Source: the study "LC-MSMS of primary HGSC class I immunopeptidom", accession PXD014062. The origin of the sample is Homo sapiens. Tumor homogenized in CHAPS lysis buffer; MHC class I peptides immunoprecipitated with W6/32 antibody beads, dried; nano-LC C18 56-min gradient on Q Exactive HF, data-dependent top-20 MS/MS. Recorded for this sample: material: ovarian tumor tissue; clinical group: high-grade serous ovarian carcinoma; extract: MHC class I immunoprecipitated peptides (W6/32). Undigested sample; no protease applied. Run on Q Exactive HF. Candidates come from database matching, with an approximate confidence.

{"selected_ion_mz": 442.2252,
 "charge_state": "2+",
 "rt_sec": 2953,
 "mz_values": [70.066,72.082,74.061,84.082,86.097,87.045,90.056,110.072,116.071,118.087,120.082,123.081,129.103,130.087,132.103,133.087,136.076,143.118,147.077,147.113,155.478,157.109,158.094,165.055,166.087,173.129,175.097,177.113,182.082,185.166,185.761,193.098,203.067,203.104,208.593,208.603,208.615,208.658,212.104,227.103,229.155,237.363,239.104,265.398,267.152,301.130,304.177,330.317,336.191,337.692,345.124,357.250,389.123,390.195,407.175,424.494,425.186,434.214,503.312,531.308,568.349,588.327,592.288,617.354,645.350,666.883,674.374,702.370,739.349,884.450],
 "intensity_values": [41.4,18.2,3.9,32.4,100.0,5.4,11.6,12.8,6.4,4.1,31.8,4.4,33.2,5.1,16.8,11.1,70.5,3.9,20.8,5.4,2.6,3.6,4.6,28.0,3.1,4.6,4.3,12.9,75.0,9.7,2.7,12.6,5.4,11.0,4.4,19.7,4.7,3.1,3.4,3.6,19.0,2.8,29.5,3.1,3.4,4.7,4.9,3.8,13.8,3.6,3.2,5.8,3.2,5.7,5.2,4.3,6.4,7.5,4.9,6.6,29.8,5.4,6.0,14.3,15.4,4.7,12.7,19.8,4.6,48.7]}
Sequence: FRGGLGGGY
Confidence: 99%
Calculated monoisotopic mass: 882.4348 Da | Error: +1.2 ppm | Explained intensity: 41% | Cleavages seen: 5 of 8 | Protein match: Keratin, type II cytoskeletal 8 (KRT8, P05787) | Measured neutral mass: 882.436 Da | Residues whose order the peaks leave open: F1-R2, G3-L5
Peaks accounted for:
86.097 → Imm-L/I
120.082 → Imm-F
136.076 → Imm-Y
182.082 → y1
239.104 → y2
304.177 → b2
503.312 → a5
531.308 → b5
588.327 → b6
617.354 → a7
645.350 → b7
674.374 → a8
702.370 → b8